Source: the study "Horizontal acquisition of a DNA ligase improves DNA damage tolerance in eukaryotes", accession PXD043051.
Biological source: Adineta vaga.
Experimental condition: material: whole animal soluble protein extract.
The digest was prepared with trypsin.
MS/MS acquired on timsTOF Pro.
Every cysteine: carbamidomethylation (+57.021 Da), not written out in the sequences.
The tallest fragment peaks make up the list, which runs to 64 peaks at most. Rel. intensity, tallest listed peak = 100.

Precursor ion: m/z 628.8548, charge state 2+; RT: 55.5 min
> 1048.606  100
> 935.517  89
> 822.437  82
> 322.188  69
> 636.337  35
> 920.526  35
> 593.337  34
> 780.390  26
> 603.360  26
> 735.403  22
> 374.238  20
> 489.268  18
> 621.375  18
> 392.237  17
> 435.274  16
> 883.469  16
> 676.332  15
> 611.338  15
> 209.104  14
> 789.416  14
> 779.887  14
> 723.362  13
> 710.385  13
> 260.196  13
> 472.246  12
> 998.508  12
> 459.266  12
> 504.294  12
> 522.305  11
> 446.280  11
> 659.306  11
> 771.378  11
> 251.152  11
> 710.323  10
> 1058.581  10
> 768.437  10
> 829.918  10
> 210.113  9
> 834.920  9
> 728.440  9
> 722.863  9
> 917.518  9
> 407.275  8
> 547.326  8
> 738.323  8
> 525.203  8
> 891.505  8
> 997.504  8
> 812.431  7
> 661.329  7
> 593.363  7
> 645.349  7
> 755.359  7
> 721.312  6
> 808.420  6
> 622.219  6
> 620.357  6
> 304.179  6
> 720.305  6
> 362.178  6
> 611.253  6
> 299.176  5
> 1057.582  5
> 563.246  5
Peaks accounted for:
260.196	y2+ +IK
374.238	y3+ +N
489.268	y4+ +D
636.337	y5+ +F
735.403	y6+ +V
822.437	y7+ +S
935.517	y8+ +L
1048.606	y9+ +L
593.337	y10++ +H
209.104	b2+ +AH
322.188	b3+ +L
435.274	b4+ +L
522.305	b5+ +S
621.375	b6+ +V
768.437	b7+ +F
883.469	b8+ +D
997.504	b9+ +N
472.246	y4-NH3+
917.518	y8-H2O+
304.179	b3-H2O+
504.294	b5-H2O+
603.360	b6-H2O+
407.275	a4+
251.152	internal-HL
Candidates: {"AHLLSVFDNIK": "confident, 99%"}
Elemental formula: C58H93N15O16
Bonds covered: 9 of 10
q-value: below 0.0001
Residues whose order the peaks leave open: I10-K11
Probable second peptide in the scan: INVNGNDTHPIYTWLK/3 at m/z 628.99, with y3+ 446.280, y4+ 547.326, y5+ 710.385, y7+ 920.526, y8+ 1057.582